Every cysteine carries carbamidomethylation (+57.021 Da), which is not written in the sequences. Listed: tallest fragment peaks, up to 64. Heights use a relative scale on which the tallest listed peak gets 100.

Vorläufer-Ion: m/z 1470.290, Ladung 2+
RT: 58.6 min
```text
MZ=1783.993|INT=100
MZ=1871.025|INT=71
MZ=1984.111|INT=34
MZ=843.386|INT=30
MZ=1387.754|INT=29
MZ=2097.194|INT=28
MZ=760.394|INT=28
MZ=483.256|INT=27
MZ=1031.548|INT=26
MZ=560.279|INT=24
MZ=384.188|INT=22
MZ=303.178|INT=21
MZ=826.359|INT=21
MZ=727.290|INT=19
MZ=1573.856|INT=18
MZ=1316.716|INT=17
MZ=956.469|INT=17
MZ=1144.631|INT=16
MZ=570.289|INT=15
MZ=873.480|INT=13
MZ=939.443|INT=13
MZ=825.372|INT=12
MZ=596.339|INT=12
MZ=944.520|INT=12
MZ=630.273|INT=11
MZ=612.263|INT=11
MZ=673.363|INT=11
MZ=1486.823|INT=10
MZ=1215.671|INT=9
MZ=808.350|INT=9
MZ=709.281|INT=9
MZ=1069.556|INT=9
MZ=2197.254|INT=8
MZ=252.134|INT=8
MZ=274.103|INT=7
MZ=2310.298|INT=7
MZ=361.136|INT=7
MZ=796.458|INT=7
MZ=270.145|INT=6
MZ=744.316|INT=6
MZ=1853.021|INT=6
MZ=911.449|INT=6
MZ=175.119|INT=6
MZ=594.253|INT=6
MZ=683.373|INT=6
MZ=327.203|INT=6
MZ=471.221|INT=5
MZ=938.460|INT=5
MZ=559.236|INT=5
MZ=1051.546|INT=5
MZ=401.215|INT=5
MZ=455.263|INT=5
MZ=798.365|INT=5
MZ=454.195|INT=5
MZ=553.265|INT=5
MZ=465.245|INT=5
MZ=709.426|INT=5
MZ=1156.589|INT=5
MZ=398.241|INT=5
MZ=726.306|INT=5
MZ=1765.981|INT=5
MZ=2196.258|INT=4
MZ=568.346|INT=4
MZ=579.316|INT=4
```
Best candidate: SGESPTANVLLSPLSVATALSALSLGAEQR - confident, 99%
PTMs: none
Molecular formula: C126H215N35O45
Intensity explained: 88%
Cleavages seen: 23 of 29
From protein: Pigment epithelium-derived factor (SERPINF1, Q95121)
Residues: 68-97
Protein's organism: Bos taurus
Precursor neutral mass: 2938.565 Da
Identified fragments:
175.12 y1
252.13 PTA-H2O internal
270.15 PTA internal
274.10 b3
303.18 y2
327.20 NVL internal
361.14 b4
384.19 PTAN internal
398.24 ANVL internal
483.26 PTANV internal
559.24 b6
560.28 y5
596.34 PTANVL internal
612.26 b7-H2O
630.27 b7
673.36 y6
726.31 b8-H2O
727.29 b8-NH3
744.32 b8
760.39 y7
825.37 b9-H2O
826.36 b9-NH3
843.39 b9
873.48 y8
938.46 b10-H2O
939.44 b10-NH3
944.52 y9
956.47 b10
1031.55 y10
1051.55 b11-H2O
1069.56 b11
1144.63 y11
1156.59 b12
1215.67 y12
1316.72 y13
1387.75 y14
1486.82 y15
1573.86 y16
1765.98 y18-H2O
1783.99 y18
1853.02 y19-H2O
1871.03 y19
1984.11 y20
2097.19 y21
2196.26 y22
2197.25 y22+i
2310.30 y23

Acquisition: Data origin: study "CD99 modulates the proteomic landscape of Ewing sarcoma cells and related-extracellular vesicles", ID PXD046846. This one is from Homo sapiens. Conditions of this sample: strain: TC-71; material: extracellular vesicles from cell culture medium; health: Ewing sarcoma; medium: IMDM with 10% vesicle-depleted fetal bovine serum; time: 24 h conditioning; extract: RIPA lysate, tryptic digest. Proteins were subjected to digestion with trypsin. These spectra were measured on Q Exactive.